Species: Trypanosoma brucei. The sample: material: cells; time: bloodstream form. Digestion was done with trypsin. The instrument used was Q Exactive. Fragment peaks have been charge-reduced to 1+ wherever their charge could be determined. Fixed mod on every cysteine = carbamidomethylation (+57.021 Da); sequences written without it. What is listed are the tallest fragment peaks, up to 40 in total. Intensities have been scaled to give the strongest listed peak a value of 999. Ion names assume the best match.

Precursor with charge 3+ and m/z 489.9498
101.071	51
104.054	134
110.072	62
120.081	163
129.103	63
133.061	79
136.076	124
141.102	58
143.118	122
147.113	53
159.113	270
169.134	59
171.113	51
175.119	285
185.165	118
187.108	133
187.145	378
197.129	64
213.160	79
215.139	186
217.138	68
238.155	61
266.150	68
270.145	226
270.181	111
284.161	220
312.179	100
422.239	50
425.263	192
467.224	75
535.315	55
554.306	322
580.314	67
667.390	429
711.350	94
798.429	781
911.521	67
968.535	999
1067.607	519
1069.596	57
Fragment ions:
| m/z | ion |
|---|---|
| 175.119 | y1 +R |
| 312.179 | y2 +H |
| 425.263 | y3 +L |
| 554.306 | y4 +E |
| 667.390 | y5 +L |
| 798.429 | y6 +M |
| 911.521 | y7 +I |
| 968.535 | y8 +G |
| 1067.607 | y9 +V |
| 187.108 | b2 +VS |
| 270.145 | b3-18 |
| 159.113 | a2 |
| 143.118 | int GI-28 |
| 171.113 | int GI |
| 185.165 | int IV-28 |
| 187.145 | int TI-28 |
| 197.129 | int TI-18 |
| 213.160 | int IV |
| 215.139 | int TI |
| 270.181 | int IVG |
| 104.054 | immonium M |
| 110.072 | immonium H |
Candidate: VSTIVGIMLELHR
Reliability: confident
Not ruled out: n/a
Chemical formula: C65H114N18O18S | Theoretical neutral mass: 1466.8279 Da | Mass error: -0.2 ppm | Explained intensity: 79% | Bond coverage: 10 of 12 | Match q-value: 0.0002 | Observed mass: 1466.828 Da | Order not fixed by the main ion series: V1-S2, T3-I4